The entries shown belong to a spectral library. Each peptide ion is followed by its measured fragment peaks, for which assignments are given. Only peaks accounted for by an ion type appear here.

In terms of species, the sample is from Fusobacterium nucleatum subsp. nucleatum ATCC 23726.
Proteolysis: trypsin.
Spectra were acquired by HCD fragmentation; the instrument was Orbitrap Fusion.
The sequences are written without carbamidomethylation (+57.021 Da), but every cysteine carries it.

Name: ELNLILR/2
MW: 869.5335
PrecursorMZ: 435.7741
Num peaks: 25
102.055 142 a1
112.087 32 Imm-R-NH3
157.109 36 y1-H2O
158.093 145 y1-NH3
175.119 989 y1
199.181 198 internal LI-CO
200.140 334 internal LN-CO
215.139 999 a2
225.124 368 b2-H2O
227.176 144 internal LI
228.135 413 internal LN
243.134 85 b2
271.177 404 y2-NH3
288.204 964 y2
339.167 628 b3-H2O
341.219 187 internal LNL
357.178 43 b3
384.262 103 y3-NH3
401.288 912 y3
452.251 47 b4-H2O
497.346 30 y4-NH3
514.372 502 y4
611.388 300 y5-NH3
628.415 896 y5
741.499 58 y6
How sure: confident

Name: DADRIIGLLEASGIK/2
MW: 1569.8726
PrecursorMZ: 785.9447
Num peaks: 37
147.113 999 y1
215.139 129 internal LE-CO
243.135 254 internal LE
260.197 311 y2
317.219 445 y3
404.251 576 y4
427.742 130 b8²⁺
441.174 224 b4-NH3
458.201 246 b4
475.289 426 y5
484.282 153 b9²⁺
571.286 128 b5
604.331 186 y6
635.400 246 y12²⁺
684.369 300 b6
717.416 165 y7
728.432 263 y14²⁺
741.391 269 b7
777.439 191 precursor-NH3²⁺
826.480 149 a8
854.475 848 b8
887.522 217 y9
939.564 130 a9
967.559 505 b9
1000.604 175 y10
1068.606 222 a10
1096.601 773 b10
1139.644 131 a11
1167.638 205 b11
1168.642 218 b11 13C
1226.677 132 a12
1254.672 185 b12
1283.697 254 a13
1311.691 977 b13
1396.781 377 a14
1397.785 423 a14 13C
1424.775 154 b14
How sure: confident

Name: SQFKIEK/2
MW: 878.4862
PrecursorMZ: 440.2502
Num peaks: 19
101.071 49 Imm-Q
102.055 60 Imm-E
120.081 227 Imm-F
129.102 999 y1-H2O
130.086 335 y1-NH3
147.113 393 y1
198.088 30 b2-H2O
199.072 61 b2-NH3
216.098 355 b2
258.145 236 y2-H2O
276.156 157 y2
363.168 39 b3
387.730 57 y6-H2O²⁺
388.224 53 y6-NH3²⁺
389.241 174 y3
517.336 100 y4
518.299 49 internal FKIE
604.347 39 b5
664.405 182 y5
How sure: confident

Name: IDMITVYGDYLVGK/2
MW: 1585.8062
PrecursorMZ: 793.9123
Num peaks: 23
136.076 477 Imm-Y
147.113 186 y1
186.124 85 y2-H2O
201.124 485 a2
204.134 481 y2
229.119 999 b2
303.203 480 y3
328.169 148 internal MIT-H2O
336.120 528 internal YGD
346.179 131 internal MIT
360.159 622 b3
392.183 95 internal DYL
416.288 260 y4
435.189 139 internal VYGD
445.249 93 internal MITV
449.204 259 internal GDYL
461.206 115 internal DMIT
499.184 107 internal YGDY
579.351 240 y5
751.400 300 y7
914.464 457 y8
1013.532 159 y9
1114.581 334 y10
How sure: confident